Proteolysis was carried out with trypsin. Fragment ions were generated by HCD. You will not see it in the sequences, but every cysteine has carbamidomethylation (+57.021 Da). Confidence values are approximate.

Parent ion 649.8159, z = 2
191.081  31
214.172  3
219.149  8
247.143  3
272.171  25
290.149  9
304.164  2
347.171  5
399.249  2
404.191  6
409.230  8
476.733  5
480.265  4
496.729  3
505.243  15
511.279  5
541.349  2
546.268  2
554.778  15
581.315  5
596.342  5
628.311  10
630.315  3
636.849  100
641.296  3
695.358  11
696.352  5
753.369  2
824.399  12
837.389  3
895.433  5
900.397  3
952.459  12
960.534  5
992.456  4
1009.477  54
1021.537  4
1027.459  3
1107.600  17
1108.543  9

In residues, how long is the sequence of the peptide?
12 amino acid residues.

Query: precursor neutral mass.
Neutral mass = 2 × (m/z − 1.00728) = 1297.617 Da.

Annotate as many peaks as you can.
272.17 -> y2 +PR, 409.23 -> y3 +H, 480.27 -> y4 +A, 581.32 -> y5 +T, 695.36 -> y6 +N, 824.40 -> y7 +E, 895.43 -> y8 +A, 952.46 -> y9 +G, 476.73 -> y9++, 1009.48 -> y10 +G, 505.24 -> y10++, 1108.54 -> y11 +V, 554.78 -> y11++, 191.08 -> b1 +(carb)-F, 290.15 -> b2 +V, 347.17 -> b3 +G, 404.19 -> b4 +G, 1027.46 -> b10, 992.46 -> y10-NH3, 496.73 -> y10-NH3++, 546.27 -> y11-NH3++, 641.30 -> p-NH3++

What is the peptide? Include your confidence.
(carb)-FVGGAENTAHPR (0.99)

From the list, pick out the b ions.
b1, b2, b3, b4 and b10.